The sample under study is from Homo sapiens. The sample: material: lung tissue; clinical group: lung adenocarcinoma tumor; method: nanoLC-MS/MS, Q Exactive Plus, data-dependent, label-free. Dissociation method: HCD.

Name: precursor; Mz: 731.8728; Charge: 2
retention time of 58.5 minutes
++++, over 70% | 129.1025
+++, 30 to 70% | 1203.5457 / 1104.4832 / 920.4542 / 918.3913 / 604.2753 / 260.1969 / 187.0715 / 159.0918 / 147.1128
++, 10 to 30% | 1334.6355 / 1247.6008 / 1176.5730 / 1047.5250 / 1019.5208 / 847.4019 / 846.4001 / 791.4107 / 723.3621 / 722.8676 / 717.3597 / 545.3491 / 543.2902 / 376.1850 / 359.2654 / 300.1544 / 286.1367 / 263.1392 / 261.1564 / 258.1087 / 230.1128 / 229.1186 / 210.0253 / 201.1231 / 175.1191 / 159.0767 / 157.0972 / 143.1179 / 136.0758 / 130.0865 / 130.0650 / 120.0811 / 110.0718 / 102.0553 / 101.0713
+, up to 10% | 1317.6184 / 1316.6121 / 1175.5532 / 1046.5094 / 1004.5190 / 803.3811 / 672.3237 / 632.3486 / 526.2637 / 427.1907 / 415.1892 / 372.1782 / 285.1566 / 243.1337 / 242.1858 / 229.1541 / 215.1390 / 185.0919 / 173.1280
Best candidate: KSNNVEMDWVLK (99%)
PTMs: none; Molecular formula: C64H103N17O20S; Explained intensity: 56%; Species: Homo sapiens; Observed mass: 1461.731 Da
Assigned peaks: y1+ at 147.1128, y2+ at 260.1969, y3+ at 359.2654, y4+ at 545.3491, y6+ at 791.4107, y7+ at 920.4542, y8+ at 1019.5208, y10+ at 1247.6008, y11+ at 1334.6355, b5+ at 543.2902, b6+ at 672.3237, b7+ at 803.3811, b8+ at 918.3913, b9+ at 1104.4832, b10+ at 1203.5457, b11+ at 1316.6121, y1-H2O+ at 129.1025, y1-NH3+ at 130.0865, y2-H2O+ at 242.1858, y11-NH3+ at 1317.6184, b4-NH3+ at 427.1907, b5-NH3+ at 526.2637, a10+ at 1175.5532, parent-H2O++ at 722.8676, parent-NH3++ at 723.3621, internal-VE-CO at 201.1231, internal-VE at 229.1186, imm(E) at 102.0553, imm(W) at 159.0918